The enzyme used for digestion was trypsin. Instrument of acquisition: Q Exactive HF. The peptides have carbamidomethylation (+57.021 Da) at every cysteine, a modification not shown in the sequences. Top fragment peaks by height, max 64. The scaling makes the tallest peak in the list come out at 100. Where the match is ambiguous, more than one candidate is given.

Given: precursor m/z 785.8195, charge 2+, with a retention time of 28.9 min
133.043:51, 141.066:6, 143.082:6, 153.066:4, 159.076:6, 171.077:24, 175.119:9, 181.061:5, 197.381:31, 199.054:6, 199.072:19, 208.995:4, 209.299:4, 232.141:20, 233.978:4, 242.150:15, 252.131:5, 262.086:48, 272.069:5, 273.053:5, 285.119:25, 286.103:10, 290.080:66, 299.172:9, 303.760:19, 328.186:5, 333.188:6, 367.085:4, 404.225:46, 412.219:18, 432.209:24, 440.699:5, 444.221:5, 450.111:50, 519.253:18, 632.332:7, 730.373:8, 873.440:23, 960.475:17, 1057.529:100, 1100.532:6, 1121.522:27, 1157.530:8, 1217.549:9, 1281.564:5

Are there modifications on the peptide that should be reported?
Yes. What should be reported: oxidation on M7.

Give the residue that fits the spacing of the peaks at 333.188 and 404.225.
The match is alanine (A): gap 71.037, residue mass 71.037.

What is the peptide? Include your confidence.
CECPSGM[Oxidation]TLDATGR 0.99

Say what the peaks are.
y1 (175.119), y2 (232.141), y3 (333.188), y4 (404.225), y5 (519.253), y6 (632.332), y11 (1121.522), y12 (1281.564), b2 (290.080), b3 (450.111), y9-CH4SO (873.440), y10-CH4SO (960.475), y11-CH4SO (1057.529), b2-H2O (272.069), a1 (133.043), a2 (262.086), internal-TG-H2O (141.066), internal-TG (159.076)